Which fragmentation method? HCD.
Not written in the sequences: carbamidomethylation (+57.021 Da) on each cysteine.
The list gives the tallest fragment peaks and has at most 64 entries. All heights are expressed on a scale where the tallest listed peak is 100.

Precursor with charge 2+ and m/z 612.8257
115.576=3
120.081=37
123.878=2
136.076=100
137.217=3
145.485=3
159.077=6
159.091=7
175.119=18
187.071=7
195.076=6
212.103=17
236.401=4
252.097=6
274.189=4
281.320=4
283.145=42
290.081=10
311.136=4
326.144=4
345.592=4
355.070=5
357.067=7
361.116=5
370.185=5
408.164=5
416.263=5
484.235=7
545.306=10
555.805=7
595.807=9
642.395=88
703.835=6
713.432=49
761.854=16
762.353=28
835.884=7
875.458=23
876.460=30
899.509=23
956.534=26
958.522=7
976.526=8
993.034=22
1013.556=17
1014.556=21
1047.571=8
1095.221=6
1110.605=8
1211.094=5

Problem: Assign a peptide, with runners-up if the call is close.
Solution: NPGGWAPASVLR
ID confidence: 0.99
Competing matches: none

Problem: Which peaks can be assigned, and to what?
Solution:
159.09 → Imm-W
175.12 → y1+
195.08 → b2-NH3+
212.10 → b2+
252.10 → b3-NH3+
326.14 → b4+
555.81 → y11++
642.40 → y6+
713.43 → y7+
899.51 → y8+
956.53 → y9+
1013.56 → y10+
1014.56 → y10+ M+1
1110.61 → y11+

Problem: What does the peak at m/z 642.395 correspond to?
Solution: The ion y6+ accounts for m/z 642.395: the last 6 residues (PASVLR), charge 1+.

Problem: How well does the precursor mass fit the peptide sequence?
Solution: Using the theoretical m/z of 612.8278, one obtains an error of -3.5 ppm.

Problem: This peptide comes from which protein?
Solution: Ceramide transfer protein (CERT1, Q9Y5P4), residues 584 to 595.